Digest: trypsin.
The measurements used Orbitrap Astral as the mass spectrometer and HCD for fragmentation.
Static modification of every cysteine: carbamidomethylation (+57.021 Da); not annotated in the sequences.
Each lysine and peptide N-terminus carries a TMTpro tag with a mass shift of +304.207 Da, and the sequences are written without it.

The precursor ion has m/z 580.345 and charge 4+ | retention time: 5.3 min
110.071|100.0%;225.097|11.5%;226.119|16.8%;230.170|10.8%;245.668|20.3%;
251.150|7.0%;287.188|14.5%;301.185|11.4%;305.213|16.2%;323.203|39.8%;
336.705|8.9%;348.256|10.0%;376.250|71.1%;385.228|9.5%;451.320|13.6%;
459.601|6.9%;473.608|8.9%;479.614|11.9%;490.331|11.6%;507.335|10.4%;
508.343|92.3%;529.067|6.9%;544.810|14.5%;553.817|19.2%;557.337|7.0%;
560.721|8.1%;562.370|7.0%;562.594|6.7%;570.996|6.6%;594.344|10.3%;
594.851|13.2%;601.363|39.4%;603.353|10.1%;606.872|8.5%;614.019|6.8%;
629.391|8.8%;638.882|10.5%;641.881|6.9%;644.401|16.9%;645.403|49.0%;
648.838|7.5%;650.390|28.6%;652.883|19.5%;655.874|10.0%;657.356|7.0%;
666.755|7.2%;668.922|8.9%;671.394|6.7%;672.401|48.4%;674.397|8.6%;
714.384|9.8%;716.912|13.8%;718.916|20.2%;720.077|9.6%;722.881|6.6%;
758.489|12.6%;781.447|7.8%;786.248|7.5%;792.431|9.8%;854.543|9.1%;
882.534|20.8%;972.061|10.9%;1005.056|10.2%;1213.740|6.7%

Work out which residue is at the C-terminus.
Lysine, symbol K.

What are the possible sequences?
APQAPLHSVVQQLHGK
Confidence in the match: secure

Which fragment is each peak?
{"H immonium": 110.071, "y2": 508.343, "b1": 376.250, "y3": 645.403, "b4": 672.401, "y3²⁺": 323.203, "b3": 601.363, "y9²⁺": 650.390, "b6": 882.534, "y10²⁺": 718.916, "b10²⁺": 652.883, "b8²⁺": 553.817, "a4": 644.401, "int PQ": 226.119, "tag ion": 305.213, "b8-H2O²⁺": 544.810, "b11²⁺": 716.912, "y1": 451.320, "y4": 758.489, "y10³⁺": 479.614, "y2-H2O": 490.331, "int HS": 225.097, "y15²⁺": 972.061, "b9-H2O²⁺": 594.344, "b9²⁺": 603.353, "a1": 348.256, "a6": 854.543, "y8²⁺": 606.872, "int LH": 251.150, "y7²⁺": 557.337, "y9-NH3²⁺": 641.881}

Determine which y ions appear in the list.
y1, y2, y3, y4, y7, y8, y9, y10 and y15.

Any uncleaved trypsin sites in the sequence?
Missed sites: 0.